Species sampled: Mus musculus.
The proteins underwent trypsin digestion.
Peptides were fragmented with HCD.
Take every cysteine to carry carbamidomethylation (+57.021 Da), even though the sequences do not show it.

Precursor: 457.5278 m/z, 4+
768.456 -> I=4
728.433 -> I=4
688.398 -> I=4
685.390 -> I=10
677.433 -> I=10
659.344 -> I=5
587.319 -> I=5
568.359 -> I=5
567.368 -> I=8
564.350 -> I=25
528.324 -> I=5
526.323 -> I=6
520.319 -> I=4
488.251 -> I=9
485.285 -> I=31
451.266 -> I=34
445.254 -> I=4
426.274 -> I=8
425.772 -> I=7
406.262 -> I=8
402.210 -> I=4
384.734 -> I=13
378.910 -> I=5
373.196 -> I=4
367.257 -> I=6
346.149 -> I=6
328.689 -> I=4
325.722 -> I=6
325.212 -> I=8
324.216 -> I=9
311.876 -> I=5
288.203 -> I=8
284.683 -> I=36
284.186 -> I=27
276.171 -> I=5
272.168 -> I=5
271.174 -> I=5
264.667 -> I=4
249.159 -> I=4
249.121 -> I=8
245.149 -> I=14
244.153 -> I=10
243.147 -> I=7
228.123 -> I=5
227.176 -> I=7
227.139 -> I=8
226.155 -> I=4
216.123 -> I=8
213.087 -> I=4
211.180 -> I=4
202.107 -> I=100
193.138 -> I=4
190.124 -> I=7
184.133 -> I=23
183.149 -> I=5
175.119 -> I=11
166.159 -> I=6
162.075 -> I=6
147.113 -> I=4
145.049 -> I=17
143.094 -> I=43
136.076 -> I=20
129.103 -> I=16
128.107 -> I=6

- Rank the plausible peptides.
  KFPDVPKPLQILYIR (high)

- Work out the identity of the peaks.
  136.076  Imm-Y
175.119  y1
271.174  y2-NH3
276.171  b2
288.203  y2
451.266  y3
488.251  b4
564.350  y4
587.319  b5
677.433  y5

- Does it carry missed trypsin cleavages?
  Number missed: 1, directly after K1.

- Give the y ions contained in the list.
  y1, y2, y3, y4 and y5.

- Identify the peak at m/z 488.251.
  Peak at m/z 488.251, assigned b4: the first 4 residues (KFPD), charge 1+.